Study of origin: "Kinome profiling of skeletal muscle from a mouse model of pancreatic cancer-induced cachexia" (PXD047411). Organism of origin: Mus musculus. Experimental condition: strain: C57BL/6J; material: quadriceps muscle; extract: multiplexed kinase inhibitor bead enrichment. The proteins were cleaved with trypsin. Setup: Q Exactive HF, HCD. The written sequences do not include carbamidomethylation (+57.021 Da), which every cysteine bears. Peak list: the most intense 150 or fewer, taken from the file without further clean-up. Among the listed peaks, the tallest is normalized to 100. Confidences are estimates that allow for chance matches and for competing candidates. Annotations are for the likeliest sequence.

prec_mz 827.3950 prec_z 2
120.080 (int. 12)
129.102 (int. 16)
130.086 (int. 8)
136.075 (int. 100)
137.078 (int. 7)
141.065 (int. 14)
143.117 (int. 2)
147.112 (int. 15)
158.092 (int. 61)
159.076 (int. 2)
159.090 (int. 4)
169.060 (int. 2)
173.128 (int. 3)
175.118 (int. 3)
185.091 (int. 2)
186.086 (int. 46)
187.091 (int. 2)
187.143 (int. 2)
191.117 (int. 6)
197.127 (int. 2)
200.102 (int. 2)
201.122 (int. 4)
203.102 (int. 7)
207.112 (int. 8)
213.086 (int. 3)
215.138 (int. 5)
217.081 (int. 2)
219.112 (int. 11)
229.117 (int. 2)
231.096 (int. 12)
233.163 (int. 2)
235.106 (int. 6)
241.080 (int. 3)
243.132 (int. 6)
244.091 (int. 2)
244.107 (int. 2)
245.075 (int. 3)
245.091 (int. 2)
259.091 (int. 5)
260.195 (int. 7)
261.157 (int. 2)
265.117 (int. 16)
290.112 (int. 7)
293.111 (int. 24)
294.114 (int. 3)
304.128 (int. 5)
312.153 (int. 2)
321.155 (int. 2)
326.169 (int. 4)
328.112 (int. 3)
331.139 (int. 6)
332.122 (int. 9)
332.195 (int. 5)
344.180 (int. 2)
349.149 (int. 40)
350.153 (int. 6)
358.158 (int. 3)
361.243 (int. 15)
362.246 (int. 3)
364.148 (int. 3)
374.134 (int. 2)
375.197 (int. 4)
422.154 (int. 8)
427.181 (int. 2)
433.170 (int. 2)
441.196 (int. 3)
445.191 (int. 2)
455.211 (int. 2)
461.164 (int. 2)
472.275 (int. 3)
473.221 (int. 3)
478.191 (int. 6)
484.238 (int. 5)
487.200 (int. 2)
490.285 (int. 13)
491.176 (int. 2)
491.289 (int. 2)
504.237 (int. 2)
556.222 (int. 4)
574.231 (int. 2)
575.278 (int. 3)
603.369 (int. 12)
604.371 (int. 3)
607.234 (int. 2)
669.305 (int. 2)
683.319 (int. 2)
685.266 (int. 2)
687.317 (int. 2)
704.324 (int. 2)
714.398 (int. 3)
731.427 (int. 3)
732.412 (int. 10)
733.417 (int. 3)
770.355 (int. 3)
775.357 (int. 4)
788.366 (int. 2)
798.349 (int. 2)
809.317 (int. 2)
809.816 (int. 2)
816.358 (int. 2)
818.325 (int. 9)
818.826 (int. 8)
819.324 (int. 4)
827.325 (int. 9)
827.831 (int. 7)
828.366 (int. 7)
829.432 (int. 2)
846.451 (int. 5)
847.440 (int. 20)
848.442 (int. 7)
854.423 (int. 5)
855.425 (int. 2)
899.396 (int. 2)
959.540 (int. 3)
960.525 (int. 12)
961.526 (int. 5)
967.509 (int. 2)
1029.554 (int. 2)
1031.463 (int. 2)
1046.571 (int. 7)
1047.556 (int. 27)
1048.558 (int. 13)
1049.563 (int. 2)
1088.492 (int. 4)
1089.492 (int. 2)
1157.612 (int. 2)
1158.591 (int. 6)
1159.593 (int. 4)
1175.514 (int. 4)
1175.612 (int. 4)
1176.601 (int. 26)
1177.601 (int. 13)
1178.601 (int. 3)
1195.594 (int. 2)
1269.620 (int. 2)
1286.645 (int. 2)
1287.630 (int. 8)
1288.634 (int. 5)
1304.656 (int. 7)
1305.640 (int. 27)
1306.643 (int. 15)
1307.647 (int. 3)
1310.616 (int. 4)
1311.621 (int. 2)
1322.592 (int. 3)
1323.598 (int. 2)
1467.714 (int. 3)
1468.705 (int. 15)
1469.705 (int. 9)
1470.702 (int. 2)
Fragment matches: 147.112 = y1 +K; 260.195 = y2 +L; 361.243 = y3 +T; 490.285 = y4 +E; 603.369 = y5 +L; 732.412 = y6 +Q[Deamidated]; 847.440 = y7 +D; 960.525 = y8 +L; 1047.556 = y9 +S; 1176.601 = y10 +E; 1305.640 = y11 +E; 1468.705 = y12 +Y; 186.086 = b2 +NA; 349.149 = b3 +Y; 478.191 = b4 +E; 607.234 = b5 +E; 129.102 = y1-H2O; 130.086 = y1-NH3; 472.275 = y4-H2O; 714.398 = y6-H2O; 829.432 = y7-H2O; 1029.554 = y9-H2O; 1158.591 = y10-H2O; 1287.630 = y11-H2O; 169.060 = b2-NH3; 331.139 = b3-H2O; 332.122 = b3-NH3; 461.164 = b4-NH3; 158.092 = a2; 321.155 = a3; 173.128 = internal SL-CO; 187.143 = internal TL-CO; 197.127 = internal TL-H2O; 201.122 = internal SL; 203.102 = internal ET-CO; 207.112 = internal AY-CO; 213.086 = internal ET-H2O; 215.138 = internal TL; 217.081 = internal ES; 229.117 = internal LD; 231.096 = internal ET; 235.106 = internal AY; 241.080 = internal EE-H2O; 243.132 = internal Q[Deamidated]L; 245.075 = internal DQ[Deamidated]; 259.091 = internal EE; 265.117 = internal YE-CO; 293.111 = internal YE; 326.169 = internal LET-H2O; 344.180 = internal LET; 358.158 = internal LDQ[Deamidated]; 364.148 = internal AYE; 422.154 = internal YEE; 445.191 = internal ESLD; 473.221 = internal Q[Deamidated]LET; 487.200 = internal DQ[Deamidated]LE; 136.075 = immonium Y; 137.078 = immonium Y iso1; 187.091 = b2 iso1; 294.114 = internal YE iso1; 350.153 = b3 iso1; 362.246 = y3 iso1; 491.289 = y4 iso1; 604.371 = y5 iso1; 733.417 = y6 iso1; 848.442 = y7 iso1; 961.526 = y8 iso1; 1048.558 = y9 iso1; 1049.563 = y9 iso2; 1159.593 = y10-H2O iso1; 1177.601 = y10 iso1; 1178.601 = y10 iso2; 1288.634 = y11-H2O iso1; 1306.643 = y11 iso1; 1307.647 = y11 iso2; 1469.705 = y12 iso1; 1470.702 = y12 iso2
Rank 1: NAYEESLDQ[Deamidated]LETLK - 0.95
Mass error: -1.6 ppm; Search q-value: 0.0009; Precursor neutral mass: 1652.775 Da